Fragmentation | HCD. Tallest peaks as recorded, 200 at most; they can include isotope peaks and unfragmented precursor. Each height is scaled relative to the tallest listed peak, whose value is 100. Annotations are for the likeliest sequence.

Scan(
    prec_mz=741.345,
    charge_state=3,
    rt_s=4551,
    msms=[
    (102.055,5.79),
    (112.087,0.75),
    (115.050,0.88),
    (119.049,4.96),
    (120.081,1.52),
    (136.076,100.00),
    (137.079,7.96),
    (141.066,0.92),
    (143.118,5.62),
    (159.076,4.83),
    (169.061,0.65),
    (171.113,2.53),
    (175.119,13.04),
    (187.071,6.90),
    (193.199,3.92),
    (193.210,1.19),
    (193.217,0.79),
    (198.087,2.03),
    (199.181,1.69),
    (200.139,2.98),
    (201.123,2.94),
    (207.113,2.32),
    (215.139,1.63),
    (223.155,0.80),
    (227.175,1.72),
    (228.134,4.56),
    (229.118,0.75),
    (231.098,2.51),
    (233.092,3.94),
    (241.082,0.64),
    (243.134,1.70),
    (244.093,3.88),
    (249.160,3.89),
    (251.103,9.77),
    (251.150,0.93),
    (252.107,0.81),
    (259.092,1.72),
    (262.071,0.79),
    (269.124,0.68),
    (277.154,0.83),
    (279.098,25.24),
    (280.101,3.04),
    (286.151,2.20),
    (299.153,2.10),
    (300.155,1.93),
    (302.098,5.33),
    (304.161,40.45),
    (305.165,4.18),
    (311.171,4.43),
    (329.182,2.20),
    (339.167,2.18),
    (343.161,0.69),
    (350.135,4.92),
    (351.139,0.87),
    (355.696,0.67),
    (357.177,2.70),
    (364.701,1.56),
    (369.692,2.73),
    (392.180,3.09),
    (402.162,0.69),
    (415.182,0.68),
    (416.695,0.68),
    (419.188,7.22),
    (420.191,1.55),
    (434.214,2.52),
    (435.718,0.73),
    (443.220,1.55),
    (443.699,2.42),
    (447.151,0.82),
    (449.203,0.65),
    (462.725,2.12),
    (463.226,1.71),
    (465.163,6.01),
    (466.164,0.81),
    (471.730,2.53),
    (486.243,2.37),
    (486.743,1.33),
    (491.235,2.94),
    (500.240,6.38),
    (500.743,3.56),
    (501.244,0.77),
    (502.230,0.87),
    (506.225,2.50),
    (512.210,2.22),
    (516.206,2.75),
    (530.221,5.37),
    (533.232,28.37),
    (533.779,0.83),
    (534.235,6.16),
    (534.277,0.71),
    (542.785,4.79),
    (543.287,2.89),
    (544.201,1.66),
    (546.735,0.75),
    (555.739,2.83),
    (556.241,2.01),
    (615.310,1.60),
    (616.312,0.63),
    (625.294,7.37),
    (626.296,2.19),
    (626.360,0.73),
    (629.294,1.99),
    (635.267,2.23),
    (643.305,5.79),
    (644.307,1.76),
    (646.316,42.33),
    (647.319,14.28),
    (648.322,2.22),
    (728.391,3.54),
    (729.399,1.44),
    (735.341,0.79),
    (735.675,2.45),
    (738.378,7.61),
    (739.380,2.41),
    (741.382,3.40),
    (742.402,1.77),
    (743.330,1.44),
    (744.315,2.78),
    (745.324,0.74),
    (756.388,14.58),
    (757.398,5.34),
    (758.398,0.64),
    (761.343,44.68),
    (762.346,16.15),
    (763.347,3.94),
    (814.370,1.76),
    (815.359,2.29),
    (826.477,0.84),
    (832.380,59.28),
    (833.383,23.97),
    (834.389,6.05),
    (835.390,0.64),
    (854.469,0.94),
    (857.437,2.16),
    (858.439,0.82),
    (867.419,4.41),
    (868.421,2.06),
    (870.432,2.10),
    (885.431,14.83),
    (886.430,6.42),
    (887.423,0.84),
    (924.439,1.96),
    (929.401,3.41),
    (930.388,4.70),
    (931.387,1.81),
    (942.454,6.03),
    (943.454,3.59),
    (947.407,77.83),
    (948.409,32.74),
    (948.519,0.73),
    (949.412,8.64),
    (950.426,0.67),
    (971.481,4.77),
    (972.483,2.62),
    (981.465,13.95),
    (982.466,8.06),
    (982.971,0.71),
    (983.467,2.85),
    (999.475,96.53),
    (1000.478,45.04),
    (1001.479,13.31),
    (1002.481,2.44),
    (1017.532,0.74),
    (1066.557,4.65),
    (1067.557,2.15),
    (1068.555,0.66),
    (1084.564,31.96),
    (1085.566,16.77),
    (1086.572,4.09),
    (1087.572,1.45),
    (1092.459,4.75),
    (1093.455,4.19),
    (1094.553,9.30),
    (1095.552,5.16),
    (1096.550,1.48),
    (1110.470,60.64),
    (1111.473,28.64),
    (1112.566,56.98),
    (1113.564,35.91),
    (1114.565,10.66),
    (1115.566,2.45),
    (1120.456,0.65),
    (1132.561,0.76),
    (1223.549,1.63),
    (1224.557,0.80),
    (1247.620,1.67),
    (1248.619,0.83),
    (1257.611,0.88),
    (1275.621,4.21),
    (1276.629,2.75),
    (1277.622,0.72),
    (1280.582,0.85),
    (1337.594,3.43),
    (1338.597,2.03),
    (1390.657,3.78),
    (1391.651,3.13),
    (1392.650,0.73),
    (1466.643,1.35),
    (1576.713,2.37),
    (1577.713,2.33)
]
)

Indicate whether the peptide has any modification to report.
No reportable modification.

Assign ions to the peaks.
175.119 = y1 +R, 304.161 = y2 +E, 419.188 = y3 +D, 533.232 = y4 +N, 646.316 = y5 +L, 761.343 = y6 +D, 832.380 = y7 +A, 416.695 = y7 2+, 947.407 = y8 +D, 1110.470 = y9 +Y, 555.739 = y9 2+, 1223.549 = y10 +I, 1280.582 = y11 +G, 1337.594 = y12 +G, 1466.643 = y13 +E, 259.092 = b2 +EE, 530.221 = b4 +DR, 643.305 = b5 +I, 756.388 = b6 +I, 885.431 = b7 +E, 443.220 = b7 2+, 942.454 = b8 +G, 471.730 = b8 2+, 999.475 = b9 +G, 500.240 = b9 2+, 1112.566 = b10 +I, 1275.621 = b11 +Y, 1390.657 = b12 +D, 1576.713 = b14 +AD, 286.151 = y2-H2O, 402.162 = y3-NH3, 516.206 = y4-NH3, 629.294 = y5-NH3, 743.330 = y6-H2O, 744.315 = y6-NH3, 814.370 = y7-H2O, 815.359 = y7-NH3, 929.401 = y8-H2O, 930.388 = y8-NH3, 1092.459 = y9-H2O, 546.735 = y9-H2O 2+, 241.082 = b2-H2O, 512.210 = b4-H2O, 625.294 = b5-H2O, 738.378 = b6-H2O, 369.692 = b6-H2O 2+, 867.419 = b7-H2O, 434.214 = b7-H2O 2+, 924.439 = b8-H2O, 462.725 = b8-H2O 2+, 981.465 = b9-H2O, 491.235 = b9-H2O 2+, 1094.553 = b10-H2O, 1257.611 = b11-H2O, 102.055 = a1, 231.098 = a2, 502.230 = a4, 615.310 = a5, 728.391 = a6, 857.437 = a7, 971.481 = a9, 1084.564 = a10, 1247.620 = a11, 735.341 = p-H2O 3+, 735.675 = p-NH3 3+, 115.050 = GG internal, 143.118 = GI-CO internal, 159.076 = EG-CO internal, 169.061 = EG-H2O internal, 171.113 = GI internal, 187.071 = EG internal, 199.181 = II-CO internal, 200.139 = LN-CO internal, 201.123 = DL-CO internal, 215.139 = IE-CO internal, 227.175 = II internal, 228.134 = LN internal, 229.118 = DL internal, 243.134 = IE internal, 244.093 = EGG internal, 249.160 = IY-CO internal, 251.103 = YD-CO internal, 277.154 = IY internal, 279.098 = YD internal, 300.155 = IEG internal, 302.098 = DAD internal, 343.161 = DLN internal, 350.135 = YDA internal, 357.177 = IEGG internal, 392.180 = IYD internal, 415.182 = DADL internal, 449.203 = GIYD internal, 465.163 = YDAD internal, 112.087 = immonium R-NH3, 136.076 = immonium Y, 137.079 = immonium Y isotope, 252.107 = YD-CO internal isotope, 280.101 = YD internal isotope, 305.165 = y2 isotope, 351.139 = YDA internal isotope, 420.191 = y3 isotope, 463.226 = b8-H2O 2+ isotope, 466.164 = YDAD internal isotope, 500.743 = b9 2+ isotope, 501.244 = b9 2+ 2nd isotope, 534.235 = y4 isotope, 556.241 = y9 2+ isotope, 616.312 = a5 isotope, 626.296 = b5-H2O isotope, 644.307 = b5 isotope, 647.319 = y5 isotope, 648.322 = y5 2nd isotope, 729.399 = a6 isotope, 739.380 = b6-H2O isotope, 745.324 = y6-NH3 isotope, 757.398 = b6 isotope, 758.398 = b6 2nd isotope, 762.346 = y6 isotope, 763.347 = y6 2nd isotope, 833.383 = y7 isotope, 834.389 = y7 2nd isotope, 835.390 = y7 3rd isotope, 858.439 = a7 isotope, 868.421 = b7-H2O isotope, 886.430 = b7 isotope, 931.387 = y8-NH3 isotope, 943.454 = b8 isotope, 948.409 = y8 isotope, 949.412 = y8 2nd isotope, 972.483 = a9 isotope, 982.466 = b9-H2O isotope, 983.467 = b9-H2O 2nd isotope, 1000.478 = b9 isotope, 1001.479 = b9 2nd isotope, 1002.481 = b9 3rd isotope, 1085.566 = a10 isotope, 1086.572 = a10 2nd isotope, 1087.572 = a10 3rd isotope, 1093.455 = y9-H2O isotope, 1095.552 = b10-H2O isotope, 1096.550 = b10-H2O 2nd isotope, 1111.473 = y9 isotope, 1113.564 = b10 isotope, 1114.565 = b10 2nd isotope, 1115.566 = b10 3rd isotope, 1224.557 = y10 isotope, 1248.619 = a11 isotope, 1276.629 = b11 isotope, 1277.622 = b11 2nd isotope, 1338.597 = y12 isotope, 1391.651 = b12 isotope, 1392.650 = b12 2nd isotope, 1577.713 = b14 isotope

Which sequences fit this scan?
EEDRIIEGGIYDADLNDER [almost certain, 99%]

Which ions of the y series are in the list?
y1, y2, y3, y4, y5, y6, y7, y8, y9, y10, y11, y12 and y13.

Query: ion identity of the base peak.
The peak at m/z 136.076 is immonium Y: the immonium ion of tyrosine.

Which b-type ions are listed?
b2, b4, b5, b6, b7, b8, b9, b10, b11, b12 and b14.

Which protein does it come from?
Cystatin-SA (CST2, P09228), residues 25 to 43.